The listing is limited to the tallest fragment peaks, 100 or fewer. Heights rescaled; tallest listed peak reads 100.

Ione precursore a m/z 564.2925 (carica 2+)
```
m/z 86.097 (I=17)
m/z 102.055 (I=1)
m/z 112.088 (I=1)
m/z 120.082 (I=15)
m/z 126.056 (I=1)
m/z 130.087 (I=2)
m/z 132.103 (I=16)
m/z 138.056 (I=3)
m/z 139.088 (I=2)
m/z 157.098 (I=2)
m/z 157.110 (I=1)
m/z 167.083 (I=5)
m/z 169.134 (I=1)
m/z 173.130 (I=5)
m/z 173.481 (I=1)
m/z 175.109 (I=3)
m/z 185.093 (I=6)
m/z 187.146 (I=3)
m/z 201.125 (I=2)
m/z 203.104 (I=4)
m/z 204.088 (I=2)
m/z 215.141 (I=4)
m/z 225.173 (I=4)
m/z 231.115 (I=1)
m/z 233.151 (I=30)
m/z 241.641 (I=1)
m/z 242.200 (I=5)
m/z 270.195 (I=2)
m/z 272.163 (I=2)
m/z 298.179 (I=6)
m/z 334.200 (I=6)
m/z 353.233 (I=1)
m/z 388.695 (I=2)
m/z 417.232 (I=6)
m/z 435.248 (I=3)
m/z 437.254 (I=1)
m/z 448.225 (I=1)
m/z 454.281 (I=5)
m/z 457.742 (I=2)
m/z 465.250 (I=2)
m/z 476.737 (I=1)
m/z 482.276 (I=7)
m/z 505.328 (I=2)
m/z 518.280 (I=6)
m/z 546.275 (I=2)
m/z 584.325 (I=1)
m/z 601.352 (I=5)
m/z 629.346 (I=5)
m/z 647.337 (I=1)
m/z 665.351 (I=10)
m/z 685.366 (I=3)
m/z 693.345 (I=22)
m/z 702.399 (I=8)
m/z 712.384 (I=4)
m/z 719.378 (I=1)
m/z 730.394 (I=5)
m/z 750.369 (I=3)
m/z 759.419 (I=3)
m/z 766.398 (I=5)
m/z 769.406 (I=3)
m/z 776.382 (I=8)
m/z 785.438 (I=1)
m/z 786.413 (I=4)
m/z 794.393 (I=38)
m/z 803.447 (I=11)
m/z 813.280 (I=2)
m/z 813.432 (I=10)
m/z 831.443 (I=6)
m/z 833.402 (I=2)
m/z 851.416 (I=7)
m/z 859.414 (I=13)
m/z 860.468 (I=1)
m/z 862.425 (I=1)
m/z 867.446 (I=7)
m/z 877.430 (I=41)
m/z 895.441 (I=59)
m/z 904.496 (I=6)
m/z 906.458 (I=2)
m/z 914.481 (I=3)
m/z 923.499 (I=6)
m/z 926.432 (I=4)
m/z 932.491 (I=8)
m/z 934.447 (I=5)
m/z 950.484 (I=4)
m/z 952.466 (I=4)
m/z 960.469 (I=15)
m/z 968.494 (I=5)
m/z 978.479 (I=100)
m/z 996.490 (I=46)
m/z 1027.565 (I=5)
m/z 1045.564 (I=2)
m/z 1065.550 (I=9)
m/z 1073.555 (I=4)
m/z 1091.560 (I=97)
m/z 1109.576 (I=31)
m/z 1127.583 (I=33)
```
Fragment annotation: 86.097 = immonium L/I; 102.055 = immonium E; 112.088 = immonium R-NH3; 120.082 = immonium F; 132.103 = y1; 175.109 = int TT-CO; 185.093 = int TT-H2O; 203.104 = int TT; 215.141 = y2-H2O; 233.151 = y2; 242.200 = a2; 270.195 = b2; 334.200 = y3; 353.233 = b3-CH4SO; 388.695 = b6-H2O^2+; 417.232 = b3; 435.248 = y4; 448.225 = b7^2+; 482.276 = b4-CH4SO; 518.280 = a4; 546.275 = b4; 629.346 = b5-CH4SO; 665.351 = a5; 693.345 = b5; 730.394 = b6-CH4SO; 766.398 = a6; 776.382 = b6-H2O; 794.393 = b6; 831.443 = b7-CH4SO; 867.446 = a7; 877.430 = b7-H2O; 895.441 = b7; 932.491 = b8-CH4SO; 968.494 = a8; 978.479 = b8-H2O; 996.490 = b8; 1127.583 = prec
Best candidate: RIM(ox)EFTTTL
P(correct): 0.99
Molecular formula: C49H82N12O16S
Precursor mass error: +1.1 ppm
Share of listed intensity explained: 61%
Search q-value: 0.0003
Observed mass: 1126.570 Da
Stretches of unproven order: R1-I2

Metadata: The sample was taken from Homo sapiens. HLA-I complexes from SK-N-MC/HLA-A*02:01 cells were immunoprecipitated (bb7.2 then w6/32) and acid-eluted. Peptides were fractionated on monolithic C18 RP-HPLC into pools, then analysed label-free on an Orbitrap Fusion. Recorded for this sample: run type: fraction series; strain: SK-N-MC expressing HLA-A*02:01; material: cells; health: Ewing sarcoma; treatment: untreated; extract: HLA class I peptides (bb7.2 immunoprecipitation); fraction: 5. Enzyme field: none; sample not digested. Instrument for these spectra: Orbitrap Fusion.